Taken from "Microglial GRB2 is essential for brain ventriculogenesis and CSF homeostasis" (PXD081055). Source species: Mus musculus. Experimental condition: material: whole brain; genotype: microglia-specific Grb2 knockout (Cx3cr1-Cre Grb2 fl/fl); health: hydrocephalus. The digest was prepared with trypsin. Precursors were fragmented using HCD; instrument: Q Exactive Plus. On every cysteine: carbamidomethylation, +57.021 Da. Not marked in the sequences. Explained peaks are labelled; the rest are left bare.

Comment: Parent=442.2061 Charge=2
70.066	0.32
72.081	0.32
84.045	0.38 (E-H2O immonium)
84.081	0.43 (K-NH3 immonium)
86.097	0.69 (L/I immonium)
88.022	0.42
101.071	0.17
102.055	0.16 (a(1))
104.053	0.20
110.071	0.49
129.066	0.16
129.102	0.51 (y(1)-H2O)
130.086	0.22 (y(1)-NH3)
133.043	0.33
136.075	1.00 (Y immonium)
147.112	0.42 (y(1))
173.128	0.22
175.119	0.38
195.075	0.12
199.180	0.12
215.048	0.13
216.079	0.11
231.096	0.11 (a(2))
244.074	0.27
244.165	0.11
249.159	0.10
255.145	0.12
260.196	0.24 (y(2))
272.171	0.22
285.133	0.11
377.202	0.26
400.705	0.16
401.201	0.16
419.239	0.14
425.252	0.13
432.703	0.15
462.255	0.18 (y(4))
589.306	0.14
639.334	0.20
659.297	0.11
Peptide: EEYSDLK
Confidence: fairly high
Also possible: nothing close
Modified residues: none; Chemical formula: C38H58N8O16; Theoretical neutral mass: 882.3971 Da; Error: +0.6 ppm; Matched intensity: 43%; Backbone bonds with an ion: 3 of 6; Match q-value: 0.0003; Protein match: Attractin (Atrn, Q9WU60); Taxon: Mus musculus; Residues the ladder does not order: E1-Y3, S4-D5